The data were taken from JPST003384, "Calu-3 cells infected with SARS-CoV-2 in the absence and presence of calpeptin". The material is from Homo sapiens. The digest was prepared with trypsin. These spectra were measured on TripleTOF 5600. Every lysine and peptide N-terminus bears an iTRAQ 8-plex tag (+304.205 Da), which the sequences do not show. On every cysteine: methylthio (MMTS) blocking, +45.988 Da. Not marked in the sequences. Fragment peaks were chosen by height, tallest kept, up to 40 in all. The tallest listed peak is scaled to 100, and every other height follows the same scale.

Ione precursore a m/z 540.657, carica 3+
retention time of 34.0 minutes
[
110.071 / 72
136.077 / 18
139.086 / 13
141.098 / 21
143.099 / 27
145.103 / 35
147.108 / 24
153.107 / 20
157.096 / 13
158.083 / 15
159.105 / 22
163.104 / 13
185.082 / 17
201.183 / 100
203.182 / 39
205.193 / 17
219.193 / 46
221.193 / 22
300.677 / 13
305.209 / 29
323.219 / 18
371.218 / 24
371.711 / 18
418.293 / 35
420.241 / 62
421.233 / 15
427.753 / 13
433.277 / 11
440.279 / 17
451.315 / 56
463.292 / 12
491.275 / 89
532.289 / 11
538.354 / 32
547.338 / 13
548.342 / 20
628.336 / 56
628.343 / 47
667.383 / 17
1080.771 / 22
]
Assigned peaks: y1 at 451.315, y2 at 538.354, y3 at 667.383, y5^2 at 440.279, b1 at 420.241, b2 at 491.275, b3 at 628.336, b4^2 at 371.218, b5^2 at 427.753, immonium H at 110.071
Top hit: DAHLLVESK [near certain]
PTMs: only the fixed ones
Molecular formula: C58[13C]14H122N18[15N]2O21
Calculated monoisotopic mass: 1618.9504 Da
Source protein: Leucine-rich PPR motif-containing protein, mitochondrial (LRPPRC, P42704)
Protein's organism: Homo sapiens
Order not fixed by the main ion series: none